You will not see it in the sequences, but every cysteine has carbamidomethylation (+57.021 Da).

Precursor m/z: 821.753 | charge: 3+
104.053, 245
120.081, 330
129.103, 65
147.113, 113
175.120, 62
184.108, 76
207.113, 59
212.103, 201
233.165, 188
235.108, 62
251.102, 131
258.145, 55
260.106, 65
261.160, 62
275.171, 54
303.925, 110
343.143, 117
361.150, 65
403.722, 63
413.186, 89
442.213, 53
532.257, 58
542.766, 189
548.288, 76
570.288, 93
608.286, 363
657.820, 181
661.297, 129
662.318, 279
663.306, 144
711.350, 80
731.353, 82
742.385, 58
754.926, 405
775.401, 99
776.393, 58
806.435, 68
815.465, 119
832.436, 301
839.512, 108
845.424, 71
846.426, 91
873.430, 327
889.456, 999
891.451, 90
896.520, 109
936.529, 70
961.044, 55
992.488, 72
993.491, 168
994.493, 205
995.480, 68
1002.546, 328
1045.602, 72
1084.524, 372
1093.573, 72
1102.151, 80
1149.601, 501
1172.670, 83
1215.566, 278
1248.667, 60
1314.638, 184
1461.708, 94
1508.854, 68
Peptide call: DYPRPIMPNMVFIGGINCLQK - secure
Mods: only the fixed ones; Chemical formula: C110H175N29O29S3; Matched intensity: 67%; Bond coverage: 14 of 20; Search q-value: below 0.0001
Assignments:
imm M	104.053
imm F	120.081
y1-H2O	129.103
y1	147.113
internal-PN-CO	184.108
internal-PN	212.103
internal-FI-CO	233.165
a2	251.102
y2-NH3	258.145
internal-FI	261.160
y2	275.171
internal-MPN	343.143
internal-PNMV	442.213
b4	532.257
b9^2	542.766
y4	548.288
b10^2	608.286
b11^2	657.820
y5	662.318
b12^2	731.353
b6	742.385
y6	775.401
y7	832.436
b7	873.430
y8	889.456
y9	1002.546
b9	1084.524
y10	1149.601
b10	1215.566
y11	1248.667
b11	1314.638
b12	1461.708

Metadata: The biological source of the sample is Mus musculus. Conditions of this sample: genotype: wild type; health: healthy. Digestion was done with trypsin. The spectra come from Q Exactive HF-X, and fragmentation was by HCD.